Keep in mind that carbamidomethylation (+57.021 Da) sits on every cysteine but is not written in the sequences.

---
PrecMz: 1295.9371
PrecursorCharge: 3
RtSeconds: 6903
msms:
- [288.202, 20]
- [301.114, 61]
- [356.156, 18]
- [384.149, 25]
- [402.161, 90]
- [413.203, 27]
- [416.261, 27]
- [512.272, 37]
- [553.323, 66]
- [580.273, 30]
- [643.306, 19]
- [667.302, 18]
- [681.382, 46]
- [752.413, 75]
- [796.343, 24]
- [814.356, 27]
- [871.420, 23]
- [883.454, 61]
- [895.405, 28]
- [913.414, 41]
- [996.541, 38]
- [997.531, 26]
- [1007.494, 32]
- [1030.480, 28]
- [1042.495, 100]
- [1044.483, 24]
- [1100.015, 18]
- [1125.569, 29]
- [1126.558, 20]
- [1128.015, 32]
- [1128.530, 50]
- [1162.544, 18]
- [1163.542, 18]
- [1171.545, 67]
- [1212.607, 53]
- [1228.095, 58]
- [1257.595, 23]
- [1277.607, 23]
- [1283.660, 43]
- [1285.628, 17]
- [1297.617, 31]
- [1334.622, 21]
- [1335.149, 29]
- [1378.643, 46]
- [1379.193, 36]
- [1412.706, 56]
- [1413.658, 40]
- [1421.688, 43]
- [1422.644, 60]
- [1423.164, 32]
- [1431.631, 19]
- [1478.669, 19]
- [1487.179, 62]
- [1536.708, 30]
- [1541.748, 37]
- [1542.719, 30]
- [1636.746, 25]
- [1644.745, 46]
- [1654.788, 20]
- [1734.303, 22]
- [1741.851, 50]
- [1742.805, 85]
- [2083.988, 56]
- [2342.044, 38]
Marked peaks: 288.202 is y2 +IR; 416.261 is y3 +Q; 553.323 is y4 +H; 681.382 is y5 +Q; 752.413 is y6 +A; 883.454 is y7 +M; 996.541 is y8 +L; 1125.569 is y9 +E; 1212.607 is y10 +S; 1283.660 is y11 +A; 1412.706 is y12 +E; 1541.748 is y13 +E; 1741.851 is y15 +SL; 871.420 is y15++; 2083.988 is y18 +PNM; 1042.495 is y18++; 1128.015 is y20++ +GN; 2342.044 is y21 +S; 1171.545 is y21++; 1228.095 is y22++ +I; 1277.607 is y23++ +V; 1334.622 is y24++ +N; 1421.688 is y26++ +SS; 1487.179 is y27++ +M; 1536.708 is y28++ +V; 1644.745 is y30++ +SE; 1742.805 is y32++ +PV; 1257.595 is y35+++ +GQT; 301.114 is b3 +DGQ; 402.161 is b4 +T; 814.356 is b8; 913.414 is b9 +V; 1044.483 is b10 +M; 1431.631 is b14; 1162.544 is y21-H2O++; 1478.669 is y27-NH3++; 1734.303 is y32-NH3++; 384.149 is b4-H2O; 580.273 is b6-H2O; 667.302 is b7-H2O; 796.343 is b8-H2O; 895.405 is b9-H2O; 1413.658 is b14-H2O; 356.156 is int. SGNP; 413.203 is int. PVSE; 512.272 is int. PVSEV; 643.306 is int. PVSEVM
Sequences that fit:
  DGQTPVSEVMSSNVISGNPNMSLEEASELMAQHQIR (prob. 0.99)
Elemental formula: C159H261N47O60S3; Calculated monoisotopic mass: 3884.7979 Da; Error: -2.2 ppm; Intensity explained: 79%; Bond coverage: 26 of 35; Organism: Bacillus atrophaeus; Precursor neutral mass: 3884.789 Da

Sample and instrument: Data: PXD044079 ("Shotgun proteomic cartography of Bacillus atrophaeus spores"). The sample was taken from Bacillus atrophaeus ATCC 9372. Conditions of this sample: strain: ATCC 9372; material: spores; extract: SDS-PAGE single band, trypsin digest. enzyme=trypsin. Mass spectrometer used: Q Exactive HF.